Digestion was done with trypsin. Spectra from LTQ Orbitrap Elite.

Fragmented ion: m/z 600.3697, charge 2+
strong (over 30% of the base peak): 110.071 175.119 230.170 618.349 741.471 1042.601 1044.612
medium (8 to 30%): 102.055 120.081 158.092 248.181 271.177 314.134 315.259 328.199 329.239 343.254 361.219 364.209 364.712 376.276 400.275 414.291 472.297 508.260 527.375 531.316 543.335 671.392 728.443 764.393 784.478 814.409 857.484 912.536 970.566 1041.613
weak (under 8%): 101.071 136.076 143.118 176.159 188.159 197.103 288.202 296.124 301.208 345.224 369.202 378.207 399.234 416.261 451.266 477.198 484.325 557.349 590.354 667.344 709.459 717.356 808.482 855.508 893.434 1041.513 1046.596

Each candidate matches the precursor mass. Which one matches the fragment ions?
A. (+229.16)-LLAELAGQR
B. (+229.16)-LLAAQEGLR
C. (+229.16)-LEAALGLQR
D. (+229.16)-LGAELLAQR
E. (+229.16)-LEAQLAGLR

E, peptide (+229.16)-LEAQLAGLR. Looking at matched b and y ions, we get 4 for A, 8 for B, 8 for C, 4 for D and 13 for E.

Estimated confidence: 99%
Assignments:
intact tag: 230.170
y(1): 175.119
b(4): 671.392
b(7): 912.536
b(1): 343.254
y(8): 857.484
y(7): 728.443
y(1)-NH3: 158.092
b(2): 472.297
a(1): 315.259
b(5): 784.478
b(3): 543.335
imm E: 102.055
y(3)-NH3: 328.199
y(2)-NH3: 271.177
b(6): 855.508
imm Q: 101.071
y(2): 288.202
y(4): 416.261
y(3): 345.224
y(4)-NH3: 399.234